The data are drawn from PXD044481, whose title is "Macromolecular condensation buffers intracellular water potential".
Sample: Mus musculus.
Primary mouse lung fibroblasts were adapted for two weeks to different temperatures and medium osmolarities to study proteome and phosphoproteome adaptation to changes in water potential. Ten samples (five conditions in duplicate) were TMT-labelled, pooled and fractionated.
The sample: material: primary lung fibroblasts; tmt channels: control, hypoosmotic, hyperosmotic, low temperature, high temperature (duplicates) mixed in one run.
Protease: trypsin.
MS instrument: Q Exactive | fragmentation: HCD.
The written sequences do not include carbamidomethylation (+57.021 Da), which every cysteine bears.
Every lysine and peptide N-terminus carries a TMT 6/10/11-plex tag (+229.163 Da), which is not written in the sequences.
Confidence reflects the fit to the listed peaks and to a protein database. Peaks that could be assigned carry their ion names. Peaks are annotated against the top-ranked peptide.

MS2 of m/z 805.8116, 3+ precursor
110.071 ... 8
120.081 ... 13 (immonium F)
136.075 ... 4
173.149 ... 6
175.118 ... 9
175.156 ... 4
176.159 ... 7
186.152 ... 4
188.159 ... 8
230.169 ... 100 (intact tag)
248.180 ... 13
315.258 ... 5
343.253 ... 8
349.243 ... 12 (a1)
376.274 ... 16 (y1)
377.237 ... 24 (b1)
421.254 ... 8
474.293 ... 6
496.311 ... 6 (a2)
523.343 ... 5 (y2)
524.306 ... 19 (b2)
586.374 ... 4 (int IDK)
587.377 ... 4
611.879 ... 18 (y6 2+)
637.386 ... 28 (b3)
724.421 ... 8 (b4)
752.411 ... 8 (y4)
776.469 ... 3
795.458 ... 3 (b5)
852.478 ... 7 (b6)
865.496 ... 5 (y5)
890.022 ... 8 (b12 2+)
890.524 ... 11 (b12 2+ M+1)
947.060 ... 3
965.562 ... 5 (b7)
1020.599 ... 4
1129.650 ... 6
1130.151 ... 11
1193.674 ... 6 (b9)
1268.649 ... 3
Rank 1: FFLSAGLIDKIDNFK
Estimated probability: 99%
Chemical formula: C107[13C]12H186N21[15N]3O28
Calculated mass: 2414.4182 Da
Intensity explained: 71%
Bond coverage: 13 of 14
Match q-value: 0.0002
Source protein: Transmembrane protein 43 (Tmem43, Q9DBS1)
Species: Mus musculus
Measured neutral mass: 2414.413 Da